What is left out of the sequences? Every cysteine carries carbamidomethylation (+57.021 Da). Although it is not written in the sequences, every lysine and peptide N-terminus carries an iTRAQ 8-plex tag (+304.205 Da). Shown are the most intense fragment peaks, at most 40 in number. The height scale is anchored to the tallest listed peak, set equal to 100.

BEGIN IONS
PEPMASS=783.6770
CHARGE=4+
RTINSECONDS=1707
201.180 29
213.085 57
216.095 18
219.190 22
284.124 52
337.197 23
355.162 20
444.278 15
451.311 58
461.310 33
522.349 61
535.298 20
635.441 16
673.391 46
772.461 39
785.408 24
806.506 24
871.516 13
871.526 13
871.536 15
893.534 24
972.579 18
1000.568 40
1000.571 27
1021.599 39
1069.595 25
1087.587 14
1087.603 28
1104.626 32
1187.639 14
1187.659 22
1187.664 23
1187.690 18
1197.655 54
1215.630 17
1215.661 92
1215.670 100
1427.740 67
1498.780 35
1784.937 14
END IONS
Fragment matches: 213.085 = int PD | 216.095 = int SQ | 284.124 = int PDA | 337.197 = b3++ | 355.162 = int PDAA | 451.311 = y1 | 461.310 = b1 | 522.349 = y2 | 535.298 = b7-H2O++ | 635.441 = y3 | 673.391 = b3 | 772.461 = b4 | 785.408 = b12++ | 806.506 = y5 | 871.526 = b5 | 893.534 = y6 | 972.579 = a6 | 1000.571 = b6 | 1021.599 = y8 | 1069.595 = b7-H2O | 1087.603 = b7 | 1187.664 = a8 | 1197.655 = b8-H2O | 1215.661 = b8 | 1427.740 = b10 | 1498.780 = b11 | 1784.937 = b14
Ranking:
- RPDVVESQPDAASQLNVGASGNLAK (99%)
Chemical formula: C119[13C]14H223N39[15N]2O45 | Precursor mass error: -1.4 ppm | Protein's organism: Mus musculus | Stretches of unproven order: P2-D3, P9-D10, S13-Q14, L15-V17, G18-A19, G21-N22

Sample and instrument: The origin of the sample is Mus musculus. Conditions of this sample: material: cultured fibroblast cells; time: 24 h treatment; medium: DMEM with 10% fetal bovine serum; mixed in run: normal NIH-3T3 and Ras-transformed NIH-3T3 cells treated with vehicle (DMSO), geldanamycin, PU-H71 or pochoxime A. Enzyme used for proteolysis: trypsin. Data acquired on TripleTOF 5600.